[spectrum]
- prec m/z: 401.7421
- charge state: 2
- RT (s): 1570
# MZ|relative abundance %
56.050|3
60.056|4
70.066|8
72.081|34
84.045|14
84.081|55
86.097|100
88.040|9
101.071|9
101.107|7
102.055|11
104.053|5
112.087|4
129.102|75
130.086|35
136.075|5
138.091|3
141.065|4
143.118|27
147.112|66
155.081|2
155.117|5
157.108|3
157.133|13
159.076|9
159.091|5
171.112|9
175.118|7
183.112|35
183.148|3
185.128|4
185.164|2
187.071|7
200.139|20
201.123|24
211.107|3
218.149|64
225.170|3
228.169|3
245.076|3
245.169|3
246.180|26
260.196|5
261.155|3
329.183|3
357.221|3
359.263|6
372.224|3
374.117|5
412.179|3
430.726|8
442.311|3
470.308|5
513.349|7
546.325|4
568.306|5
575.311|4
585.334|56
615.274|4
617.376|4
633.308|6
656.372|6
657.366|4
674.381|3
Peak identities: y_1 +K 147.112 | y_2 +A 218.149 | b_3 +RIS 357.221 | b_4 +L 470.308 | b_5 +D 585.334 | b_6 +A 656.372 | y_1-H2O 129.102 | y_1-NH3 130.086 | y_2-H2O 200.139 | y_2-NH3 201.123 | b_5-NH3 568.306 | a_4 442.311 | internal DA-CO 159.076 | internal DA 187.071 | Imm-K-NH3 84.081 | Imm-L/I 86.097 | Imm-D 88.040 | Imm-K 101.107 | Imm-R-NH3 112.087
Best candidate: RISLDAK
Estimated probability: 0.95
Modifications: none; Formula: C34H63N11O11; Precursor error: -1.5 ppm; Bonds covered: 4 of 6; Source protein: Gamma-glutamyl phosphate reductase (PRO2, P54885); Position in protein: 245-251; Residues whose order the peaks leave open: R1-S3

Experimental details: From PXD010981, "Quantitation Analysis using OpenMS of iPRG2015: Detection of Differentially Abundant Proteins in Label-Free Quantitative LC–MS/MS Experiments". The sample analysed here came from Saccharomyces cerevisiae. Conditions of this sample: strain: S288c (ATCC 204508); material: tryptic digest of whole cells with spiked-in protein digests; spike-in mixture: sample 1. Peptides were produced with trypsin as the protease. Instrument: Q Exactive, HCD.